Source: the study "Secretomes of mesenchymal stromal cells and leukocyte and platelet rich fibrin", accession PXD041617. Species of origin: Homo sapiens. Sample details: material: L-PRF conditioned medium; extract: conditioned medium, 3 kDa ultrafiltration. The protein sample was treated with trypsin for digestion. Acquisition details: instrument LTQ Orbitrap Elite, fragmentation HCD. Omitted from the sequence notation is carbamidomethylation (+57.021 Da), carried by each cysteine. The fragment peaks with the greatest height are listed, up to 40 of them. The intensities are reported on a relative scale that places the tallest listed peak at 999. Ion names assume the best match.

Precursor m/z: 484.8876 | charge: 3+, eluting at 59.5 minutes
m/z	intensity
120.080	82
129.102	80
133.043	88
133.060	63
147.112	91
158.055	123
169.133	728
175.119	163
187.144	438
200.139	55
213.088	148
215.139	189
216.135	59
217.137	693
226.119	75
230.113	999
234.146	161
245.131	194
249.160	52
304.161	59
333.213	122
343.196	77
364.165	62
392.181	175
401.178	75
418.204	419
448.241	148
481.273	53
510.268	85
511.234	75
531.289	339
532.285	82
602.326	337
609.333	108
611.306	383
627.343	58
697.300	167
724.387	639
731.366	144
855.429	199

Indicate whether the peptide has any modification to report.
No.

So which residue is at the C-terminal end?
It is arginine (R).

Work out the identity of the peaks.
175.119	y1
304.161	y2
418.204	y3
531.289	y4
602.326	y5
731.366	y6
215.139	b2
401.178	y3-NH3
187.144	a2
133.043	Imm-C(cam)

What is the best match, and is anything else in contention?
TLCSMEEAINER
Estimated probability: 99%

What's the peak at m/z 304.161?
m/z 304.161, ion y2, the last 2 residues (ER), charge 1+.